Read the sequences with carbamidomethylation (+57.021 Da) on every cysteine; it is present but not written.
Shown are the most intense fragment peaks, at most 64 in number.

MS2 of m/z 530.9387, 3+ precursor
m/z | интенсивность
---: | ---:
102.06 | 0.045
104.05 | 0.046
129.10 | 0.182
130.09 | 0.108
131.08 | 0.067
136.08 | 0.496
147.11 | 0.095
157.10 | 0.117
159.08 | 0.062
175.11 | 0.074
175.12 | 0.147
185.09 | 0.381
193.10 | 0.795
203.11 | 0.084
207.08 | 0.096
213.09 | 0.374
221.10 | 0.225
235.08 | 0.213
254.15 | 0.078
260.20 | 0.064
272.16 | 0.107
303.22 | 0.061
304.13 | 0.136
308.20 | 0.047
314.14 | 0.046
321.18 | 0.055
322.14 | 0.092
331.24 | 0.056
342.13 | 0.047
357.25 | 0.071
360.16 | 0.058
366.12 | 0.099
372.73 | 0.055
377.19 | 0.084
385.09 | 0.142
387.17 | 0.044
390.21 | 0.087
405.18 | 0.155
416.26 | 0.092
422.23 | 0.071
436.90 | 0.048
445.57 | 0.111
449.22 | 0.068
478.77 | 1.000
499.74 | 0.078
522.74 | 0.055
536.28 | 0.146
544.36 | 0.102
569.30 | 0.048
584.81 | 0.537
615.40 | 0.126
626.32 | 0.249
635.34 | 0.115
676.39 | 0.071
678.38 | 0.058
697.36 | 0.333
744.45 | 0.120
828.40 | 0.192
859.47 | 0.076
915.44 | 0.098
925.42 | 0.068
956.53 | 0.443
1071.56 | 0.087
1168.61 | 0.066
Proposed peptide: GYTTPDPDEAQIKR (prob. 0.99)
PTMs: none; Calculated monoisotopic mass: 1589.7686 Da; Precursor error: +16.1 ppm; Protein match: DeoR/GlpR transcriptional regulator (fruR, A0A1D2KVH2); Species: Brochothrix thermosphacta; Neutral mass: 1589.794 Da
What each peak is:
y8++: 478.77
a2: 193.10
y10++: 584.81
immonium Y: 136.08
y8: 956.53
internal PD-CO: 185.09
internal PD: 213.09
y11-H2O++: 626.32
b2: 221.10
b4-H2O: 405.18
y9++: 536.28
b3-H2O: 304.13
y5: 615.40
y6: 744.45
y11++: 635.34
y4: 544.36
b3: 322.14
y9: 1071.56
internal TT: 203.11
y7: 859.47
internal TT-CO: 175.11
y10: 1168.61
y2: 303.22
y6++: 372.73
y5++: 308.20
internal PDE: 342.13
internal TPD: 314.14
immonium E: 102.06
Further peaks fit a co-eluting peptide: M[+15.9949]SMAGFTSSK [z=2] - y1 147.11, b2 235.08, y3 321.18, b3 366.12, y4 422.23, y5 569.30, y7 697.36, y8 828.40, y9 915.44

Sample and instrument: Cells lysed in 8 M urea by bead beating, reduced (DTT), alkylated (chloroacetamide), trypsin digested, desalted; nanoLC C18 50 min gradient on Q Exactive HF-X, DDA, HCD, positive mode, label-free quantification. The peptides result from digestion with trypsin. MS2 spectra: HCD, acquired on Q Exactive HF-X.